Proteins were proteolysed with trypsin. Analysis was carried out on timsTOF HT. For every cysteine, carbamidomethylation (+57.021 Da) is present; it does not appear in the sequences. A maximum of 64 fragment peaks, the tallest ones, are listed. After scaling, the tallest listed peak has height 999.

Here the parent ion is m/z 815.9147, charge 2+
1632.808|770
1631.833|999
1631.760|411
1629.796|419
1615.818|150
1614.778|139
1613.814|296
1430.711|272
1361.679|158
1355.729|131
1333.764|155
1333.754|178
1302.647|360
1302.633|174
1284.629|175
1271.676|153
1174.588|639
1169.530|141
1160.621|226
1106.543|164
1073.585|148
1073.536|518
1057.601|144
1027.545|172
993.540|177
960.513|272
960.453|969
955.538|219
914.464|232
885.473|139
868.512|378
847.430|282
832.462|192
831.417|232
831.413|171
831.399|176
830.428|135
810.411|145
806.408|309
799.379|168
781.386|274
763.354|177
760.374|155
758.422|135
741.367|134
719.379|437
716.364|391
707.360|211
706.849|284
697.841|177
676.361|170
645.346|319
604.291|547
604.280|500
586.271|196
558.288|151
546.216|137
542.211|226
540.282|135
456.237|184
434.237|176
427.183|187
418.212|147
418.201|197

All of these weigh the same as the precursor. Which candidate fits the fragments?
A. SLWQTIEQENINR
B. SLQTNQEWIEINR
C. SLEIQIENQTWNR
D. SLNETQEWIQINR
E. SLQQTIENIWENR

SLQQTIENIWENR, listed as E. Count of matched b and y ions: 1 for A, 2 for B, 1 for C, 1 for D and 11 for E.

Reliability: firm
Peaks accounted for: y7 = 960.45; y9 = 1174.59; y8 = 1073.54; y4 = 604.28; y10 = 1302.65; y11-H2O²⁺ = 706.85; y11 = 1430.71; b8 = 914.46; y3 = 418.20; y4-H2O = 586.27; y10-H2O = 1284.63; b9 = 1027.55; y6 = 831.41; b5 = 558.29; b5-H2O = 540.28